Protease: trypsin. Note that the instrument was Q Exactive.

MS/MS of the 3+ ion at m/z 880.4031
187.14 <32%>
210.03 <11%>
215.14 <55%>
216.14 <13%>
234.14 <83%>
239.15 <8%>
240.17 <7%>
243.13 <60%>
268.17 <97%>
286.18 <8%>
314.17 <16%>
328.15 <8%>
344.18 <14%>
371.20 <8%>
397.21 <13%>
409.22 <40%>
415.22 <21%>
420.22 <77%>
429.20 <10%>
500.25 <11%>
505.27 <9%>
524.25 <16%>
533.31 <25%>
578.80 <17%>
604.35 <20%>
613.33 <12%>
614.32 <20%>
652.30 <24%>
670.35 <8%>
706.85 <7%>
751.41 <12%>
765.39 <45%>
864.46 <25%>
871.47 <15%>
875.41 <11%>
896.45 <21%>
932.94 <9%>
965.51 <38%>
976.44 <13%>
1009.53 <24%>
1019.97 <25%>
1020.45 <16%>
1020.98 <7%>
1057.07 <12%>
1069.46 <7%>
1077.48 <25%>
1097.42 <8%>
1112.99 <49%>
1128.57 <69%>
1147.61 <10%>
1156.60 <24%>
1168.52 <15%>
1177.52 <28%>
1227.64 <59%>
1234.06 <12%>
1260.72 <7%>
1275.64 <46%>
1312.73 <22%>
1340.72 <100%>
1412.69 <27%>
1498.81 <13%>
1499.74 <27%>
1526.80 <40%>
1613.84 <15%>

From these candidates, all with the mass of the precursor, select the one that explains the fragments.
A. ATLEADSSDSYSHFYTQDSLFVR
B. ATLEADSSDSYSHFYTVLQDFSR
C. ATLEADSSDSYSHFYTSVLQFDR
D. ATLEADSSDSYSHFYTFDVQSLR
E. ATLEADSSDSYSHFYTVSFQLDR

Result: B, ATLEADSSDSYSHFYTVLQDFSR.

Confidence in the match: 99%
Peak assignments:
| m/z | ion |
|---|---|
| 409.22 | y3 |
| 524.25 | y4 |
| 652.30 | y5 |
| 765.39 | y6 |
| 864.46 | y7 |
| 965.51 | y8 |
| 1128.57 | y9 |
| 1275.64 | y10 |
| 1412.69 | y11 |
| 706.85 | y11++ |
| 1499.74 | y12 |
| 875.41 | y14++ |
| 932.94 | y15++ |
| 976.44 | y16++ |
| 1019.97 | y17++ |
| 1077.48 | y18++ |
| 1112.99 | y19++ |
| 1177.52 | y20++ |
| 1234.06 | y21++ |
| 286.18 | b3 |
| 415.22 | b4 |
| 1168.52 | y20-H2O++ |
| 268.17 | b3-H2O |
| 397.21 | b4-H2O |
| 187.14 | int(TL-CO) |
| 215.14 | int(TL) |
| 243.13 | int(LE) |
| 314.17 | int(LEA) |
| 344.18 | int(TLE) |
| 429.20 | int(LEAD) |